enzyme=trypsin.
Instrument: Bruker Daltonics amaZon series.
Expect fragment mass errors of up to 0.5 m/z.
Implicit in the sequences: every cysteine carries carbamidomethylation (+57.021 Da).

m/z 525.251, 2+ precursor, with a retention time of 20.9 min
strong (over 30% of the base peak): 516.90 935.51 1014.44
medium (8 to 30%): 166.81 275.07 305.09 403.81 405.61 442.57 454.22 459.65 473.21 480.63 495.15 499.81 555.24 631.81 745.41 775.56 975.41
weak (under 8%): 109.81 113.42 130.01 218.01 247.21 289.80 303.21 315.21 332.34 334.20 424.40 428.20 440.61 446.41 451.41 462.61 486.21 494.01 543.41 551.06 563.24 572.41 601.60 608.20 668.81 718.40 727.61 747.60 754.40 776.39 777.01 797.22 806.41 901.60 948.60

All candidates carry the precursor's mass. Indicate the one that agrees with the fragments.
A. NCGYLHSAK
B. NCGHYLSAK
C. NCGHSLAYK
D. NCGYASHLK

It is A, NCGYLHSAK. b and y ions that find a matching peak: 12 for A, 9 for B, 8 for C and 7 for D.

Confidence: 0.99
Fragment matches: y2 (218.01), a2 (247.21), b2 (275.07), y3 (305.09), b3-NH3 (315.21), y4-H2O (424.40), b4 (495.15), y5 (555.24), b5 (608.20), y6 (718.40), b6 (745.41), y7 (775.56), y7 iso1 (776.39), y8 (935.51)